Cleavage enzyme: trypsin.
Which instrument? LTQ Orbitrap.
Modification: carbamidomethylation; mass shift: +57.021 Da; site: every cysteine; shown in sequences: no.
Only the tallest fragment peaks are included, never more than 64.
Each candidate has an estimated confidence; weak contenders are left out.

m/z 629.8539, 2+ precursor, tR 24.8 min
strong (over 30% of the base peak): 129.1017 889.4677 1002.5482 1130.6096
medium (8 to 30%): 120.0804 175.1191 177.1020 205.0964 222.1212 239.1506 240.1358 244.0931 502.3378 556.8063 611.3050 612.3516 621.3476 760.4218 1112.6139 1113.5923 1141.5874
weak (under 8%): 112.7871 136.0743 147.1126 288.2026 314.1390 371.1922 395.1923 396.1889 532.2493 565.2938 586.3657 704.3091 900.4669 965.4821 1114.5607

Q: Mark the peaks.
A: 175.1191 = y1; 288.2026 = y2; 502.3378 = y4; 760.4218 = y6; 889.4677 = y7; 1002.5482 = y8; 1130.6096 = y9; 1113.5923 = y9-NH3; 556.8063 = y9-H2O 2+; 239.1506 = b2-H2O; 240.1358 = b2-NH3; 611.3050 = b5-NH3; 621.3476 = precursor-NH3 2+; 371.1922 = internal QLE

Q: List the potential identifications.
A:
* KQLEEETLLR: high, 99%

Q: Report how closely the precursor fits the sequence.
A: Theoretical m/z = 629.8537, thus error = +0.3 ppm.